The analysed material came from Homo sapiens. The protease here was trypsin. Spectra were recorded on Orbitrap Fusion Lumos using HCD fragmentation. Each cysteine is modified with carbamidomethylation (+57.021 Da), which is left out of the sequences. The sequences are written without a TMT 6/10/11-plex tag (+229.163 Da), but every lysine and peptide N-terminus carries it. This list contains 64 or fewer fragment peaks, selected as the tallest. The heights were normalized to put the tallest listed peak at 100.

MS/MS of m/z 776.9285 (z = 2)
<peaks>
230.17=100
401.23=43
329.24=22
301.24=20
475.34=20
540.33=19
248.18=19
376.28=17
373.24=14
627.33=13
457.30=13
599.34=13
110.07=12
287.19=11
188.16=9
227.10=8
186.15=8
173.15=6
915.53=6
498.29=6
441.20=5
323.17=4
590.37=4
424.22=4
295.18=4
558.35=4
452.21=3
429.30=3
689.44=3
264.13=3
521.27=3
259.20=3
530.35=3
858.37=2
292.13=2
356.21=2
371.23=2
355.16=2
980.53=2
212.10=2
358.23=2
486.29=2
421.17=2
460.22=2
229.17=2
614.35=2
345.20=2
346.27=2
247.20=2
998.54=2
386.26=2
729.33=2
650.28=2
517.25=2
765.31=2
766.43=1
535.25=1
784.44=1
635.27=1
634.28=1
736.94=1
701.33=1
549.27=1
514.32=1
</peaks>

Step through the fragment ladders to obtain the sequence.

The precursor, m/z 776.9285 with charge state 2+, has neutral mass 1551.842 Da.

y ladder, read from the C-terminal end, beginning with water plus a proton (19.018):
y1 376.28: +357.26 = K(+229.16)
y2 475.34: +99.06 = V
y3 590.37: +115.03 = D
y4 689.44: +99.07 = V
y6 915.53: +226.09 = possibly E + P (order not shown)
The gap from the last y ion to the whole peptide (MH+) is 637.32, which corresponds to a gap that this step does not resolve

Here is the b series, read from the N-terminus and starting from a proton (1.007):
b1 329.24: +328.23 = V with the terminal +229.16
b2 457.30: +128.06 = Q

Across the two ladders, b 457.30 to the complement of y 915.53: 181.03 = T(+79.97)

The steps fix VQT[Phospho][226.09]VDVK, where a mass stands for residues that they leave open.

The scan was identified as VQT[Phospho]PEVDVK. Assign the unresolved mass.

- PE: calculated 226.095, observed 226.09
Total: 1551.832 Da calculated, 1551.842 Da from the precursor.

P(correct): 0.90
Marked peaks: 230.17 whole tag | 301.24 a1 | 329.24 b1 | 376.28 y1 | 401.23 y5-NH3^2+ | 429.30 a2 | 441.20 internal PEVD | 457.30 b2 | 475.34 y2 | 540.33 b3-H3PO4 | 590.37 y3 | 689.44 y4 | 766.43 b5-H3PO4 | 915.53 y6 | 980.53 b7-H3PO4